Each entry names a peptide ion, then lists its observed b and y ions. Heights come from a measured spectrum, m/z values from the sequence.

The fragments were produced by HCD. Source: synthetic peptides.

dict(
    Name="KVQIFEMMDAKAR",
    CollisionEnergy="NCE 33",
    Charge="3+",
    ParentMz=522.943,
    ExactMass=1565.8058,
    peak_mz=[175.119, 187.629, 223.148, 228.171, 246.156, 280.661, 308.694, 346.181, 356.229, 373.216, 374.251, 411.702, 445.288, 469.313, 476.223, 549.757, 560.315, 597.288, 606.299, 616.382, 661.336, 670.328, 691.356, 719.863, 745.424, 822.396, 876.465, 951.439, 1007.505, 1098.507, 1122.532, 1193.569, 1211.591],
    rel=[160, 40, 330, 70, 210, 130, 20, 170, 90, 20, 230, 180, 560, 240, 80, 230, 1000, 40, 130, 150, 230, 130, 680, 90, 400, 360, 260, 220, 10, 280, 50, 20, 90],
    label=["y1", "y3^2", "y4^2", "b2", "y2", "y5^2", "b5^2", "y6^2", "b3", "b6^2", "y3", "y7^2", "y4", "b4", "y8^2", "y9^2", "y5", "b10^2", "y10^2", "b5", "b11^2", "y11^2", "y6", "y12^2", "b6", "y7", "b7", "y8", "b8", "y9", "b9", "b10", "y10"]
)

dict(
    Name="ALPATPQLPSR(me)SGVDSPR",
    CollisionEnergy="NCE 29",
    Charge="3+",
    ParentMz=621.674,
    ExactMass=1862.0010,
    peak_mz=[185.128, 359.204, 454.266, 536.281, 592.823, 656.852, 705.378, 755.902, 791.421, 839.947],
    rel=[80, 150, 10, 110, 60, 60, 1000, 400, 260, 620],
    label=["b2", "y3", "b5", "y10^2", "y11^2", "y12^2", "y13^2", "y14^2", "y15^2", "y16^2"]
)

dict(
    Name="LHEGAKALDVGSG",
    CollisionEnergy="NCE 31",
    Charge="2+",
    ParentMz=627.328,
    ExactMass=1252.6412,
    peak_mz=[163.071, 220.093, 251.150, 319.161, 380.193, 410.737, 434.188, 437.214, 468.251, 508.251, 517.785, 546.296, 547.272, 570.786, 589.812, 618.309, 636.346, 707.383, 746.404, 817.441, 820.468, 874.463, 935.495, 1003.505, 1034.563, 1091.584],
    rel=[200, 150, 1000, 60, 350, 50, 30, 30, 250, 110, 190, 80, 30, 570, 100, 200, 50, 70, 40, 30, 90, 160, 160, 350, 110, 70],
    label=["y2", "y3", "b2", "y4", "b3", "b8^2", "y5", "b4", "b9^2", "b5", "b10^2", "b11^2", "y6", "y12^2", "b12^2", "y7", "b6", "b7", "y8", "y9", "b8", "y10", "b9", "y11", "b10", "b11"]
)

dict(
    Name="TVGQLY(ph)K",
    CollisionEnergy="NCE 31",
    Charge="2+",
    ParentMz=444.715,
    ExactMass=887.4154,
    peak_mz=[147.113, 201.123, 258.145, 390.142, 394.191, 503.227, 631.285, 688.307, 787.375],
    rel=[30, 210, 20, 380, 20, 310, 20, 1000, 40],
    label=["y1", "b2", "b3", "y2", "y6^2", "y3", "y4", "y5", "y6"]
)

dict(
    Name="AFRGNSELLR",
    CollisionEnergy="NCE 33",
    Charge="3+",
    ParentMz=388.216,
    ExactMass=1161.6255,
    peak_mz=[175.119, 201.147, 219.113, 288.203, 317.159, 375.214, 401.287, 432.235, 472.767, 530.330, 546.301, 617.362, 633.310, 762.353, 788.426],
    rel=[590, 20, 30, 610, 20, 60, 1000, 70, 150, 190, 430, 70, 200, 90, 50],
    label=["y1", "y3^2", "b2", "y2", "b6^2", "b3", "y3", "b4", "y8^2", "y4", "y9^2", "y5", "b6", "b7", "y7"]
)

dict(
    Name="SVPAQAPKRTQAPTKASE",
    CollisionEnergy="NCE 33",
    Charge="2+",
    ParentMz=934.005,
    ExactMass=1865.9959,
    peak_mz=[148.060, 187.108, 235.092, 284.160, 355.198, 434.225, 483.256, 535.272, 554.293, 632.325, 657.362, 666.873, 692.881, 703.362, 717.397, 756.910, 779.441, 781.444, 792.429, 816.963, 840.955, 860.479, 890.489, 935.542, 1088.569, 1164.648, 1216.664, 1235.686, 1313.717, 1384.754, 1433.786, 1512.813, 1583.850, 1680.903],
    rel=[20, 80, 20, 50, 20, 150, 10, 30, 20, 230, 50, 20, 50, 50, 10, 50, 10, 110, 30, 100, 1000, 50, 30, 20, 40, 40, 10, 120, 310, 130, 20, 40, 50, 90],
    label=["y1", "b2", "y2", "b3", "b4", "y4", "b5", "y5", "b6", "y6", "y12^2", "b13^2", "y13^2", "y7", "b14^2", "y14^2", "b8", "b15^2", "y15^2", "b16^2", "y16^2", "b17^2", "y17^2", "b9", "y10", "b11", "y11", "b12", "y12", "y13", "b14", "y14", "y15", "y16"]
)

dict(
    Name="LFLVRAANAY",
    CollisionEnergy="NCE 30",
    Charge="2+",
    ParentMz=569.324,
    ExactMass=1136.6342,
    peak_mz=[182.081, 253.118, 261.160, 367.161, 374.244, 443.269, 478.787, 629.413, 665.337, 700.450, 764.405, 771.488, 877.489, 885.531, 956.568, 1024.557],
    rel=[380, 190, 560, 30, 110, 40, 30, 50, 170, 40, 330, 140, 1000, 300, 250, 180],
    label=["y1", "y2", "b2", "y3", "b3", "b8^2", "b9^2", "b5", "y6", "b6", "y7", "b7", "y8", "b8", "b9", "y9"]
)

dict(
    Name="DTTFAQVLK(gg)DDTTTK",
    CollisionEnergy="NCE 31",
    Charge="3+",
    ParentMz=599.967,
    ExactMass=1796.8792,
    peak_mz=[147.113, 175.108, 217.082, 248.160, 318.130, 349.208, 450.256, 461.727, 518.269, 536.235, 565.283, 567.804, 631.833, 664.294, 667.352, 680.310, 740.886, 763.362, 791.410, 922.448, 1035.532, 1134.600, 1262.659, 1333.696],
    rel=[150, 40, 520, 190, 70, 130, 270, 400, 460, 40, 270, 210, 160, 40, 560, 930, 410, 60, 440, 1000, 940, 520, 80, 100],
    label=["y1", "y3^2", "b2", "y2", "b3", "y3", "y4", "y7^2", "y8^2", "b5", "y5", "y9^2", "y10^2", "b6", "y11^2", "y6", "y12^2", "b7", "y13^2", "y7", "y8", "y9", "y10", "y11"]
)

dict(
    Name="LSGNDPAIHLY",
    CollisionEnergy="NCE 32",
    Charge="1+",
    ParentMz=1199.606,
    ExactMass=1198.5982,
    peak_mz=[295.165, 432.224, 487.215, 545.308, 655.305, 713.398, 768.389, 905.448, 999.489, 1018.532, 1086.521],
    rel=[70, 1000, 210, 150, 460, 870, 370, 960, 70, 410, 60],
    label=["y2", "y3", "b5", "y4", "b7", "y6", "b8", "b9", "y9", "b10", "y10"]
)

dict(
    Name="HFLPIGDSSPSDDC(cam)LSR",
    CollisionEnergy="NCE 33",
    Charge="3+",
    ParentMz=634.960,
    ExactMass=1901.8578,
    peak_mz=[175.119, 248.139, 262.151, 285.135, 333.192, 375.235, 398.219, 434.222, 475.206, 495.271, 518.722, 535.266, 608.355, 650.293, 665.377, 765.320, 780.404, 852.352, 867.436, 949.404, 954.468, 1036.436, 1123.468],
    rel=[110, 70, 70, 270, 20, 50, 480, 10, 580, 120, 20, 250, 250, 240, 90, 250, 230, 510, 80, 1000, 80, 70, 20],
    label=["y1", "b4^2", "y2", "b2", "b6^2", "y3", "b3", "b8^2", "y8^2", "b4", "y9^2", "y4", "b5", "y5", "b6", "y6", "b7", "y7", "b8", "y8", "b9", "y9", "y10"]
)

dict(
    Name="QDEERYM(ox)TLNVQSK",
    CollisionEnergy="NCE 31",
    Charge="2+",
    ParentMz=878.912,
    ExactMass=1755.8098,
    peak_mz=[147.113, 234.145, 244.093, 362.203, 373.135, 461.272, 535.216, 575.315, 591.758, 628.327, 648.780, 658.279, 688.399, 692.848, 698.314, 757.369, 762.343, 789.446, 805.859, 821.342, 936.482, 968.378, 1069.426, 1099.545, 1182.510, 1296.552, 1395.621, 1523.679, 1610.712],
    rel=[231, 1000, 77, 564, 77, 359, 128, 333, 77, 51, 410, 77, 103, 231, 308, 385, 51, 103, 77, 77, 51, 128, 77, 51, 308, 282, 359, 231, 77],
    label=["y1", "y2", "b2", "y3", "b3", "y4", "b8^2", "y5", "b9^2", "y10^2", "b10^2", "b5", "y6", "y11^2", "b11^2", "y12^2", "b12^2", "y7", "b13^2", "b6", "y8", "b7", "b8", "y9", "b9", "b10", "b11", "b12", "b13"]
)

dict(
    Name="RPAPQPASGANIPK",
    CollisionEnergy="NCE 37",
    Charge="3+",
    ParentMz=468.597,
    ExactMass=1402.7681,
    peak_mz=[147.113, 211.629, 244.166, 254.161, 275.658, 324.185, 325.198, 357.250, 422.251, 427.740, 471.293, 540.296, 542.330, 550.310, 599.351, 686.383, 718.399, 757.420, 854.473],
    rel=[70, 150, 470, 420, 80, 20, 720, 30, 120, 30, 30, 20, 30, 1000, 70, 230, 20, 80, 100],
    label=["y1", "b4^2", "y2", "b2", "b5^2", "b6^2", "b3", "y3", "b4", "y9^2", "y4", "y11^2", "y5", "b5", "y6", "y7", "b7", "y8", "y9"]
)

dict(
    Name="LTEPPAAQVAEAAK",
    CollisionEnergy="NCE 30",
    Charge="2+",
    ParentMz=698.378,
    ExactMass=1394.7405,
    peak_mz=[147.113, 215.139, 218.150, 289.187, 418.230, 478.264, 489.267, 526.790, 588.335, 716.394, 787.431, 858.468, 955.521, 1052.573, 1181.616],
    rel=[20, 40, 10, 20, 10, 140, 20, 1000, 20, 30, 40, 30, 120, 160, 20],
    label=["y1", "b2", "y2", "y3", "y4", "y10^2", "y5", "y11^2", "y6", "y7", "y8", "y9", "y10", "y11", "y12"]
)